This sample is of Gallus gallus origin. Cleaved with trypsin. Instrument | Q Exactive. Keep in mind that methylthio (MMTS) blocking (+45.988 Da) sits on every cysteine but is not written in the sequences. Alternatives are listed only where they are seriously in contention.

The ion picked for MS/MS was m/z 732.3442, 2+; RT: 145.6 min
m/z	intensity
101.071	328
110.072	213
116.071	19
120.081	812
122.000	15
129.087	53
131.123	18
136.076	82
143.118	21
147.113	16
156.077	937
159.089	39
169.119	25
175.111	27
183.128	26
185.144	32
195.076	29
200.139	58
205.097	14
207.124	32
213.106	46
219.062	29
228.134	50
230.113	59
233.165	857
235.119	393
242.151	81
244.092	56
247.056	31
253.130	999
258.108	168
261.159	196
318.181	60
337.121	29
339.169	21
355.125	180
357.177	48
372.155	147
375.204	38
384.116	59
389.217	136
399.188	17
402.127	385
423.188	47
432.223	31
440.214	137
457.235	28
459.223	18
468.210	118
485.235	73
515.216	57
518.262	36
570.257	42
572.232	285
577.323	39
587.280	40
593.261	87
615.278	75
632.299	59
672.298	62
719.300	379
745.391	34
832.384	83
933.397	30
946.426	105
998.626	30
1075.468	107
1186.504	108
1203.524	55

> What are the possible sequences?
FIQENIFGICPH
Conf.: 0.99

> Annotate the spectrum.
253.130 is y2 | 156.077 is y1 | 233.165 is a2 | 120.081 is imm(F) | 235.119 is y2-H2O | 402.127 is y3 | 719.300 is y6 | 101.071 is imm(Q) | 572.232 is y5 | 110.072 is imm(H) | 261.159 is b2 | 258.108 is internal-QE | 389.217 is b3 | 1186.504 is y10-NH3 | 1075.468 is y9 | 946.426 is y8 | 593.261 is y10-H2O++ | 832.384 is y7 | 242.151 is internal-IQ | 615.278 is b5-NH3 | 485.235 is internal-IQEN | 318.181 is internal-IFG | 632.299 is b5 | 230.113 is internal-QE-CO | 384.116 is y3-H2O | 200.139 is internal-NI-CO | 515.216 is y4 | 244.092 is internal-EN | 1203.524 is y10 | 228.134 is internal-NI | 357.177 is internal-ENI | 375.204 is internal-NIF | 518.262 is b4 | 745.391 is b6 | 432.223 is internal-NIFG | 247.056 is internal-CP | 219.062 is internal-CP-CO | 339.169 is internal-ENI-H2O | 205.097 is internal-FG

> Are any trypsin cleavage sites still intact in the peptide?
Zero.

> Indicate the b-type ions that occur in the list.
b2, b3, b4, b5 and b6.

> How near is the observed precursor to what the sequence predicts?
The expected m/z is 732.3441, making the error +0.1 ppm.